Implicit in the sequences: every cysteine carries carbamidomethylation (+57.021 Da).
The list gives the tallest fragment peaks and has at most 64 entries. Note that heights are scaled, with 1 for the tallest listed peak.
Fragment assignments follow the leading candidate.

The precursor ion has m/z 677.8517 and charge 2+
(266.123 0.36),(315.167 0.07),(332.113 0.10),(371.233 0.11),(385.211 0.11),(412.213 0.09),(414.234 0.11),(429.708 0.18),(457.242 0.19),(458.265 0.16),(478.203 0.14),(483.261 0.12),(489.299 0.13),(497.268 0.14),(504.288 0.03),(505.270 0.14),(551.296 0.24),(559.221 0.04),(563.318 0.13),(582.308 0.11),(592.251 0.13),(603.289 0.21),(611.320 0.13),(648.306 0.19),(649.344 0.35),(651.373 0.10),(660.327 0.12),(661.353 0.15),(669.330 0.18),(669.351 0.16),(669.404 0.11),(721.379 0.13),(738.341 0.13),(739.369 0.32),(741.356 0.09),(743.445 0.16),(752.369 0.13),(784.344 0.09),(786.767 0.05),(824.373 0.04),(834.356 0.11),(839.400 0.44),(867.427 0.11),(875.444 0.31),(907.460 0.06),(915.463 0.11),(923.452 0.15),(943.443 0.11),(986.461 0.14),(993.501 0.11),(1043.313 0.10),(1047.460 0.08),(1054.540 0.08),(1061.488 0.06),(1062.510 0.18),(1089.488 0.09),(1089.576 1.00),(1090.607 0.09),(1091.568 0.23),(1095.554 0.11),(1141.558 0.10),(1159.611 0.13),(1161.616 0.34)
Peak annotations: y4+ = 551.296 | y9+ = 1089.576 | y11++ +HA = 649.344 | b3+ +GHA = 266.123 | b5+ +PD = 478.203 | b6+ +N = 592.251 | b9+ +IVA = 875.444 | b9-NH3++ = 429.708 | prec-NH3++ = 669.330
Proposed peptides:
- GHAPDNIVAWFK (0.99)
Modified residues: none; Chemical formula: C64H91N17O16; Calculated mass: 1353.6830 Da; Backbone bonds with an ion: 6 of 11; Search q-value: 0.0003; Observed mass: 1353.689 Da; Residues the ladder does not order: H2-A3, P4-D5, I7-V8, W10-K12

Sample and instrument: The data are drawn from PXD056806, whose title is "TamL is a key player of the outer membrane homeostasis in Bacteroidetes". Organism: Flavobacterium johnsoniae. Sample conditions: medium: CYE medium. Peptides were produced with trypsin as the protease. The spectra were recorded on timsTOF Pro.